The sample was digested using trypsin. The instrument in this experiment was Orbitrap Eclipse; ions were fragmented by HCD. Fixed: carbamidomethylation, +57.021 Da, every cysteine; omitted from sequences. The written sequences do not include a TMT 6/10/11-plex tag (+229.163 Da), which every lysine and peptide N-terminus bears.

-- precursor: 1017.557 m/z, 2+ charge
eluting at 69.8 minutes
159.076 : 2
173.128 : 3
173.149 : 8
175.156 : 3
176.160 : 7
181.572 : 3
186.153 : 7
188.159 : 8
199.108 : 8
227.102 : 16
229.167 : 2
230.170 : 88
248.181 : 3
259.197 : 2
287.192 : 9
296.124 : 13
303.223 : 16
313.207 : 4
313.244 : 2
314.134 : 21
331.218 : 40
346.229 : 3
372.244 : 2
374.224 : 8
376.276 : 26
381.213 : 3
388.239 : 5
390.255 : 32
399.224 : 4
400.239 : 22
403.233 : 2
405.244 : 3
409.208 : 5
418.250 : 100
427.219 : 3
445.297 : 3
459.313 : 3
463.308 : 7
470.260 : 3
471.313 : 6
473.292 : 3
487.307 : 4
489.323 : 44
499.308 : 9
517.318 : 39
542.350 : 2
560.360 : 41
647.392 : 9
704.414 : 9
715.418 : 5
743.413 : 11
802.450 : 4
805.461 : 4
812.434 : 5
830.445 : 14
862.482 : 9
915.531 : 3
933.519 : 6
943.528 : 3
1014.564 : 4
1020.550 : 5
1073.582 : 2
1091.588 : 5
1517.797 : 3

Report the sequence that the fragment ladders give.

The neutral mass is 2033.099 Da for the 2+ precursor at m/z 1017.557.

y ions in order from the C-terminus, measured from water plus a proton (19.018):
y1 376.276: +357.258 = K(+229.16)
y2 463.308: +87.032 = S
y3 560.360: +97.052 = P
y4 647.392: +87.032 = S
y5 704.414: +57.022 = G
y6 805.461: +101.047 = T
y7 862.482: +57.021 = G
y8 933.519: +71.037 = A
y9 1020.550: +87.031 = S
y10 1091.588: +71.038 = A
y ion 1517.797: +426.209 = unidentified residues
From the last y ion to the intact peptide (MH+): 516.31 = perhaps M + R, or T + W, after taking off the terminal +229.16 (order unknown)

The b ladder begins at 1.007 (a proton) and is read from the N-terminus:
b1 331.218: +330.211 = T with the terminal +229.16
b2 418.250: +87.032 = S
b3 517.318: +99.068 = V
b5 743.413: +226.095 = perhaps E + P (order unknown)
b6 830.445: +87.032 = S
b7 943.528: +113.083 = L/I
b8 1014.564: +71.036 = A

The steps fix TSV[gap 226.095]SLASAGTGSPSK, where a mass stands for residues that they leave open. Each L may be isoleucine.

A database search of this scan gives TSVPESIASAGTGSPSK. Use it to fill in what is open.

Gap 226.095 -> PE (226.095)
Total: 2033.105 Da calculated, 2033.099 Da from the precursor.

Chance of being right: 99%
Explained peaks: 159.076 int(AS), 199.108 int(PE-CO), 227.102 int(PE), 230.170 whole tag, 296.124 int(PES-H2O), 303.223 a(1), 314.134 int(PES), 331.218 b(1), 376.276 y(1), 390.255 a(2), 400.239 b(2)-H2O, 418.250 b(2), 427.219 int(PESI), 445.297 y(2)-H2O, 463.308 y(2), 489.323 a(3), 499.308 b(3)-H2O, 517.318 b(3), 542.350 y(3)-H2O, 560.360 y(3), 647.392 y(4), 704.414 y(5), 715.418 a(5), 743.413 b(5), 802.450 a(6), 805.461 y(6), 812.434 b(6)-H2O, 830.445 b(6), 862.482 y(7), 915.531 a(7), 933.519 y(8), 943.528 b(7), 1014.564 b(8), 1020.550 y(9), 1073.582 y(10)-H2O, 1091.588 y(10), 1517.797 y(14)